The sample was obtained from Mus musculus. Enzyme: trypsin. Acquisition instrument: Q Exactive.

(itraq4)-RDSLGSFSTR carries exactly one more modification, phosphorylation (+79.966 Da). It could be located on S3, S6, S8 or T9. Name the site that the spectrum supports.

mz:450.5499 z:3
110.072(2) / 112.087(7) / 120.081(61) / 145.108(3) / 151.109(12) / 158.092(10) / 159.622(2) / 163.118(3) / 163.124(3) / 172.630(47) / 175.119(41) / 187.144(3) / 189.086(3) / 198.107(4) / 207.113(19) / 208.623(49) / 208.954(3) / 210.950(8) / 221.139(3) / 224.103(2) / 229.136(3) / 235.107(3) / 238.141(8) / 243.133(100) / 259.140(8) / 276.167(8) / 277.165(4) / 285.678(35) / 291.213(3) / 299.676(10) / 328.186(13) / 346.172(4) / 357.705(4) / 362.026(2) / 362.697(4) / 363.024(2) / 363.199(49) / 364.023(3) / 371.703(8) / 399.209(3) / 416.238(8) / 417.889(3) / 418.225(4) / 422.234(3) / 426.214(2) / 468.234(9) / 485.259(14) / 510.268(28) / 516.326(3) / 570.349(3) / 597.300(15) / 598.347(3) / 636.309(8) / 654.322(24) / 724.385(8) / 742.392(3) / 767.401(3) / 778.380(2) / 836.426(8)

The ions y5 at 597.300, y6 at 654.322 and y7 at 767.401 fit S3 and not S6. With the modification on S3 there is a fit to y3 at 363.199, y4 at 510.268 and y6 at 654.322; with it on S8 there is not. The modification must be on S3, not on T9, to fit y3 at 363.199, y4 at 510.268 and y6 at 654.322. (itraq4)-RDS(ph)LGSFSTR, with S3 as the site.

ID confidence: high
What each peak is: immonium R-NH3 = 112.087, immonium F = 120.081, whole tag = 145.108, b1++ = 151.109, y1-NH3 = 158.092, y1 = 175.119, int ST = 189.086, int SF-CO = 207.113, b2++ = 208.623, int SF = 235.107, b3-H3PO4++ = 243.133, y2-NH3 = 259.140, y2 = 276.167, b4-H3PO4++ = 299.676, b5-H3PO4++ = 328.186, y3-NH3 = 346.172, y3 = 363.199, b6-H3PO4++ = 371.703, b2-NH3 = 399.209, b2 = 416.238, prec-H3PO4+++ = 417.889, prec-H3PO4+++ iso1 = 418.225, b3-H3PO4 = 485.259, y4 = 510.268, y5 = 597.300, b4-H3PO4 = 598.347, y6-H2O = 636.309, y6 = 654.322, b6-H3PO4 = 742.392, y7 = 767.401, y8-H3PO4 = 836.426